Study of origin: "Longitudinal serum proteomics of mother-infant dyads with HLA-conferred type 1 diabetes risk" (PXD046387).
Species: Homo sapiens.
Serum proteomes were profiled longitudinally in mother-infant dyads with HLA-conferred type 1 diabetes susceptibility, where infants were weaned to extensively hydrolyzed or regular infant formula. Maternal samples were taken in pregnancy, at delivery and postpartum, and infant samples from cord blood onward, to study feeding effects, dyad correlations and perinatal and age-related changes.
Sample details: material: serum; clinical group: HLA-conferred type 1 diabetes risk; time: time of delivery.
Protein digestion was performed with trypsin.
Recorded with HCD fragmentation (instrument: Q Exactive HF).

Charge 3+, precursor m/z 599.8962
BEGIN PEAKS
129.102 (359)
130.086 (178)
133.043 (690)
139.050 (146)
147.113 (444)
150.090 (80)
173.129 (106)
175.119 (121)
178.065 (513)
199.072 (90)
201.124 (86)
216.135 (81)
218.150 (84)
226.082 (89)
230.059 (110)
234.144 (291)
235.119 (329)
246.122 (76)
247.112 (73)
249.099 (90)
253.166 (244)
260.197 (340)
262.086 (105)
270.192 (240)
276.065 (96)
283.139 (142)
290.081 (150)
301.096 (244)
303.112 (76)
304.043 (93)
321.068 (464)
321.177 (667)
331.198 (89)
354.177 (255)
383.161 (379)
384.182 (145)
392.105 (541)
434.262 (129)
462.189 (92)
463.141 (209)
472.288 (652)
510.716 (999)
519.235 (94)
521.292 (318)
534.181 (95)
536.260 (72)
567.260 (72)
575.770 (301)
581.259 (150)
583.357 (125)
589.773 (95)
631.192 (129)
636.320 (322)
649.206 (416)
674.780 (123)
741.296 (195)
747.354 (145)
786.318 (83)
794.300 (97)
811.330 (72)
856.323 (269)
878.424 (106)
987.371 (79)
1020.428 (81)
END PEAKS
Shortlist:
* QHNGVC(+57.02)DMDC(+57.02)NYER (90%)
Modifications: carbamidomethylation on C6 and carbamidomethylation on C10 | Molecular formula: C69H104N24O27S3 | Theoretical neutral mass: 1796.6665 Da | Precursor mass error: +0.2 ppm | Matched intensity: 14% | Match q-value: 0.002 | Observed mass: 1796.667 Da
Annotation: {"133.04": "immonium C(cam)", "856.32": "y6", "741.30": "y5", "581.26": "y4", "175.12": "y1", "794.30": "b7-NH3", "519.24": "b5-NH3", "249.10": "b2-NH3", "987.37": "y7", "536.26": "b5", "811.33": "b7"}